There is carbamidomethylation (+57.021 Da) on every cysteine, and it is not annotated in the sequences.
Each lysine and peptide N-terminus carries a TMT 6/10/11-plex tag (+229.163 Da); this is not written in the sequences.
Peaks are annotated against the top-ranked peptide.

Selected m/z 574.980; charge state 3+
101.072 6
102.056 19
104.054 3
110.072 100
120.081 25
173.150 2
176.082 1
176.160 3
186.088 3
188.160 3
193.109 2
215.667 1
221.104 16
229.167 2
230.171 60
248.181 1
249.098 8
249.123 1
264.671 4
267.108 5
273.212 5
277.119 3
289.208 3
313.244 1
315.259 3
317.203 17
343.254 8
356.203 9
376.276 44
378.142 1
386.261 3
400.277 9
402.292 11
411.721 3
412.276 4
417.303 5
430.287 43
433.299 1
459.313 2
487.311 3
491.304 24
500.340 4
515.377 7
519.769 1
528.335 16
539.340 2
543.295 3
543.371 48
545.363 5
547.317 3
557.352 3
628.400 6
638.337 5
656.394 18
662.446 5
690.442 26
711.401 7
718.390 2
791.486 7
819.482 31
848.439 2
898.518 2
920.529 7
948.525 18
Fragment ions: y1 +K = 376.28; y2 +D = 491.30; y3 +M[Oxidation] = 638.34; b1 +S = 317.20; b2 +I = 430.29; b3 +I = 543.37; b4 +F = 690.44; b5 +E = 819.48; b6 +E = 948.53; b7^2 +H = 543.30; y4-64 = 711.40; b2-18 = 412.28; a1 = 289.21; a2 = 402.29; a3 = 515.38; a4 = 662.45; a5 = 791.49; a6 = 920.53; int EH-18 = 249.10; int FE-28 = 249.12; int EH = 267.11; int FE = 277.12; imm. E = 102.06; imm. M = 104.05; imm. H = 110.07; imm. F = 120.08; tag ion = 230.17
Possible identities:
#1 SIIFEEHM[Oxidation]DK, firm, 99%
Mods: oxidation on M8
Theoretical neutral mass: 1721.9064 Da
Bond coverage: 9 of 9
Protein match: 3-hydroxyisobutyryl-CoA hydrolase, mitochondrial (Hibch, Q8QZS1)
Protein positions: 257-266
Protein's organism: Mus musculus
Observed mass: 1721.918 Da
Order not fixed by the main ion series: none

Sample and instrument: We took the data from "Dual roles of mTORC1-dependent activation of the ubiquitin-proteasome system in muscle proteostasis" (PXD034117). Organism: Mus musculus. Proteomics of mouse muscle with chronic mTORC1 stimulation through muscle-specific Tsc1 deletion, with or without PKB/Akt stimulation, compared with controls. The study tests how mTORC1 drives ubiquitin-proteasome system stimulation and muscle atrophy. Conditions of this sample: material: skeletal muscle. Proteolysis: trypsin. Recorded on Q Exactive HF.